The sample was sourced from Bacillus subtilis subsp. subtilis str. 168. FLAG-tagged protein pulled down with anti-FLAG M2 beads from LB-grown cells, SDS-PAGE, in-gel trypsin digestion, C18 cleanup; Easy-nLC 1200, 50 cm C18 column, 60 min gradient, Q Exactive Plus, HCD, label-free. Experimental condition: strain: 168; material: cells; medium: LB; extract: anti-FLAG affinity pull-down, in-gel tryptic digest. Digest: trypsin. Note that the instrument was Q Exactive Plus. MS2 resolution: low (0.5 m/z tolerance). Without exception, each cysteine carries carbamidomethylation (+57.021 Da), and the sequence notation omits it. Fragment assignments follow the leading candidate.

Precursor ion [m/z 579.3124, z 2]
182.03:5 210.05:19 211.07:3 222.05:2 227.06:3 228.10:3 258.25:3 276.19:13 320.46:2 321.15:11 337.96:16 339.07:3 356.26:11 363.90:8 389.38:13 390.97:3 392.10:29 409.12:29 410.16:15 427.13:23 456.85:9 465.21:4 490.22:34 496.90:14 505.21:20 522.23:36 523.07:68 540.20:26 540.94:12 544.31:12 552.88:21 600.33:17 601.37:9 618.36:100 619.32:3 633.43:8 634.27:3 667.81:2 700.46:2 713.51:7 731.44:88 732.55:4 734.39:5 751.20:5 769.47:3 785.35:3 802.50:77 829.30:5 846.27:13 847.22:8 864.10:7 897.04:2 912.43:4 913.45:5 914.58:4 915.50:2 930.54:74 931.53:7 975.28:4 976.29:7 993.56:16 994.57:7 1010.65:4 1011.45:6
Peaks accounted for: no ion series assigned
Possible identities: no confident match
Precursor neutral mass: 1156.610 Da